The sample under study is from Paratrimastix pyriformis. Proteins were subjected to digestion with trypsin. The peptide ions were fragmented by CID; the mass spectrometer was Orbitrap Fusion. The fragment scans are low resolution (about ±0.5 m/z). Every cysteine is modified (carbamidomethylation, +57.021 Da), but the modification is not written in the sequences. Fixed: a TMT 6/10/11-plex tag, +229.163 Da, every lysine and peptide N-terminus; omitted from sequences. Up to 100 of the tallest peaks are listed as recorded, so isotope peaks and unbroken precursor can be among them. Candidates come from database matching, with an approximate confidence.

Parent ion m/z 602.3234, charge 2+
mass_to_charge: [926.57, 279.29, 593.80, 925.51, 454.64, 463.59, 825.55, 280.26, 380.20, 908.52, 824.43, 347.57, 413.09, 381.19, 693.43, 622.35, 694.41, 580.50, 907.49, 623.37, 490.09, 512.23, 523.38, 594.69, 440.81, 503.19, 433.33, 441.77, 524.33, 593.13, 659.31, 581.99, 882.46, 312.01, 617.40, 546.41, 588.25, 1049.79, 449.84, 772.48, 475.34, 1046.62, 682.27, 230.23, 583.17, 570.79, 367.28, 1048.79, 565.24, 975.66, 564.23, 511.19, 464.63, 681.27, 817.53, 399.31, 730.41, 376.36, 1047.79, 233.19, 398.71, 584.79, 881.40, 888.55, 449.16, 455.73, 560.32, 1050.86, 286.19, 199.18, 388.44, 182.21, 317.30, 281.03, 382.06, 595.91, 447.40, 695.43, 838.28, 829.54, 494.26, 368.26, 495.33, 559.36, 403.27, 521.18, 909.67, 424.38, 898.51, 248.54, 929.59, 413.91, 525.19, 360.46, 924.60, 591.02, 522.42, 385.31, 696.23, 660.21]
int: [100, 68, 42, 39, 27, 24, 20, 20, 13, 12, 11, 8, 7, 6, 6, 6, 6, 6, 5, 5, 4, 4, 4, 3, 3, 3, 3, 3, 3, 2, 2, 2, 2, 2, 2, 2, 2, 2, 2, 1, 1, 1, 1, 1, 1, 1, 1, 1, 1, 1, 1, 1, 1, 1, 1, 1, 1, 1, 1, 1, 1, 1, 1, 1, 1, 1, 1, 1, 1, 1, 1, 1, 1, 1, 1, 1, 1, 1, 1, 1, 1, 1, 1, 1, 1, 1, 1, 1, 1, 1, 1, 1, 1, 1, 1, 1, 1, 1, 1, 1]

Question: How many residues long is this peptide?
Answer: 9 residues long.

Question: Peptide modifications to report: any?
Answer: No modifications to list.

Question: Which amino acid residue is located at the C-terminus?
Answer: Residue: tyrosine (Y).

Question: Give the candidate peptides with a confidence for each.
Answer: HGVVAMTPY 0.99

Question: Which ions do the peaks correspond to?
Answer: 279.29 y2, 593.80 precursor-H2O^2+, 925.51 b7, 463.59 b7^2+, 380.20 y3, 908.52 b7-NH3, 824.43 b6, 347.57 b5^2+, 693.43 b5, 622.35 b4, 907.49 b7-H2O, 523.38 b3, 909.67 b7-NH3 M+1

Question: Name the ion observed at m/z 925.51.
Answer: m/z 925.51, ion b7, the first 7 residues (HGVVAMT), charge 1+.